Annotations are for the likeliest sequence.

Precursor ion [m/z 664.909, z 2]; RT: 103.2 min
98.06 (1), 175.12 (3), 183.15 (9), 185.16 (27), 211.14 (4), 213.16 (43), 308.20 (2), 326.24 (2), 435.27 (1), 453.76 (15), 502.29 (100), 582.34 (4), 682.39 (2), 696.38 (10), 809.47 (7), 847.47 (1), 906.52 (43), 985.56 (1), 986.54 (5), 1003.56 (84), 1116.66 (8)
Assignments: 175.12 is y1+; 435.27 is y3+; 582.34 is y4+; 696.38 is y5+; 809.47 is y6+; 906.52 is y7+; 453.76 is y7++; 1003.56 is y8+; 502.29 is y8++; 1116.66 is y9+; 213.16 is b2+; 326.24 is b3+; 986.54 is y8-NH3+; 185.16 is a2+; 183.15 is internal LP-CO; 211.14 is internal LP; 308.20 is internal LPP; 682.39 is internal PPINFL
Plausible peptides:
#1 VLLPPINFLFR | near certain
Modified residues: none; Calculated monoisotopic mass: 1327.8016 Da; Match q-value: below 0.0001; Protein's organism: Sordaria macrospora; Residues whose order the peaks leave open: V1-L2, L9-F10

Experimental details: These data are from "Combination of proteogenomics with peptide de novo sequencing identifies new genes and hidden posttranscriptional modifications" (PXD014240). This one is from Sordaria macrospora. Digestion of the proteins employed trypsin.